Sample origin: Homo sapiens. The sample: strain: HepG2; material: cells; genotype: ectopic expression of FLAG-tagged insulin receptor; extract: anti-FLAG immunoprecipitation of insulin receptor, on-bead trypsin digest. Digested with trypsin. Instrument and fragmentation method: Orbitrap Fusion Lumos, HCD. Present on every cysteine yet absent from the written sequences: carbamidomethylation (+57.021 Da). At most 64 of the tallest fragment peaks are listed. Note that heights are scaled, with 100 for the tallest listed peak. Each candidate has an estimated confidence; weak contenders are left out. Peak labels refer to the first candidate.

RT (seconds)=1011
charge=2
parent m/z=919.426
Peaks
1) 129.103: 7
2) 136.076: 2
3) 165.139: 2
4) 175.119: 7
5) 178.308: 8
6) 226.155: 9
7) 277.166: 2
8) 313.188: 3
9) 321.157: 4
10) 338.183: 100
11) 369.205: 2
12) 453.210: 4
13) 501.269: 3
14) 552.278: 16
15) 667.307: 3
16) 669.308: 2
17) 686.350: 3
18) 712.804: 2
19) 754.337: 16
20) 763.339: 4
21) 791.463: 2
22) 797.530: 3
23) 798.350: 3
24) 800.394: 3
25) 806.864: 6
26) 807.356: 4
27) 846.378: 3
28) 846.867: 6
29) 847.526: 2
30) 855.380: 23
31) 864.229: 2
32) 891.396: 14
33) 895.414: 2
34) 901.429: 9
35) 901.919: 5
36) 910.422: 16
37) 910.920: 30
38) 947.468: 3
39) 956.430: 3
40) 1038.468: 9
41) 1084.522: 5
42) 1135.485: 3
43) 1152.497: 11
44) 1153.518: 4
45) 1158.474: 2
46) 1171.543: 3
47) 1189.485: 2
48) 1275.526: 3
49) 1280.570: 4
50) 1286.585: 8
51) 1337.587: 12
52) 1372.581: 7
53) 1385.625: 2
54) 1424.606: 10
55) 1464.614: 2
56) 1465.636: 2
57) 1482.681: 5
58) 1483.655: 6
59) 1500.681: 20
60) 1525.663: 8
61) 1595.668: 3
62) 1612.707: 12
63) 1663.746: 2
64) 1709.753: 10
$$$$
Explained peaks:
- 175.12: y1 +R
- 338.18: y2 +Y
- 453.21: y3 +D
- 552.28: y4 +V
- 667.31: y5 +D
- 754.34: y6 +S
- 891.40: y7 +H
- 1038.47: y8 +F
- 1152.50: y9 +N
- 1280.57: y10 +Q
- 1337.59: y11 +G
- 669.31: y11^2+
- 1424.61: y12 +S
- 712.80: y12^2+
- 1525.66: y13 +T
- 763.34: y13^2+
- 1612.71: y14 +S
- 806.86: y14^2+
- 1709.75: y15 +P
- 855.38: y15^2+
- 226.16: b2 +KP
- 313.19: b3 +S
- 501.27: b5 +TS
- 686.35: b7 +GQ
- 800.39: b8 +N
- 947.47: b9 +F
- 1084.52: b10 +H
- 1171.54: b11 +S
- 1286.59: b12 +D
- 1500.68: b14 +VD
- 1663.75: b15 +Y
- 321.16: y2-NH3
- 1135.49: y9-NH3
- 1595.67: y14-NH3
- 798.35: y14-NH3^2+
- 846.38: y15-H2O^2+
- 846.87: y15-NH3^2+
- 1482.68: b14-H2O
- 1483.66: b14-NH3
- 910.42: precursor-H2O^2+
- 910.92: precursor-NH3^2+
- 136.08: Y immonium
Match: KPSTSGQNFHSDVDYR [99%]
Formula: C78H116N24O28 | Explained intensity: 84% | Bonds covered: 15 of 15 | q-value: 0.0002 | Taxon: Homo sapiens | Neutral mass: 1836.837 Da